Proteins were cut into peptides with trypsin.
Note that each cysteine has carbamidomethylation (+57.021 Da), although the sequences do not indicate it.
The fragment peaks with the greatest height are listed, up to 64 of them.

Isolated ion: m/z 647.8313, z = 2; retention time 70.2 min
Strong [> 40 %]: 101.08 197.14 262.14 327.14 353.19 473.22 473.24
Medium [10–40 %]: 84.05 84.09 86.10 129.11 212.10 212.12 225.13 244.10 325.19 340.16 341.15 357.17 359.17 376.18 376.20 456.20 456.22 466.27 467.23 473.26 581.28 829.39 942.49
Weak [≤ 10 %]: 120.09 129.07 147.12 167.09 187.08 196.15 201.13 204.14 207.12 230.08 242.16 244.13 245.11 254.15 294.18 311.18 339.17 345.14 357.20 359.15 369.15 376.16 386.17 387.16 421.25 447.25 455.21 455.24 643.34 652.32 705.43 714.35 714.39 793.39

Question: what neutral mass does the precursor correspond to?
Mass (neutral) 1293.648 Da, computed as (m/z − 1.00728) × 2.

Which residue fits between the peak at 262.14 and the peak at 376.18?
Gap 114.04: asparagine (N), residue mass 114.04.

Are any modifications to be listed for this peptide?
Yes. What should be reported: cyclisation to pyroglutamate on the N-terminus.

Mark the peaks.
- y2+, 262.14
- y3+, 376.18
- y4+, 473.24
- y6+, 643.34
- y7+, 714.39
- y8+, 829.39
- y9+, 942.49
- b2+, 225.13
- b3+, 353.19
- b4+, 466.27
- b5+, 581.28
- b6+, 652.32
- y2-H2O+, 244.13
- y2-NH3+, 245.11
- y3-NH3+, 359.15
- y4-H2O+, 455.21
- y4-NH3+, 456.20
- a3+, 325.19
- int AG, 129.07
- int PN, 212.10
- int ND, 230.08
- int DAG, 244.10
- int PND, 327.14
- int QLD, 357.17

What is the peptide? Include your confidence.
(pyro)-QIQLDAGIPNDK [99%]

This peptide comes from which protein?
Acetyl-CoA acetyltransferase (AM496_06890, A0ABD4B4R1, Helicobacter pylori), residues 68 to 79; the same sequence is also encoded elsewhere (other genes: 12).

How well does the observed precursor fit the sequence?
The calculated m/z comes out at 647.8355, for an error of -6.5 ppm.

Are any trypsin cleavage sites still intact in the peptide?
None.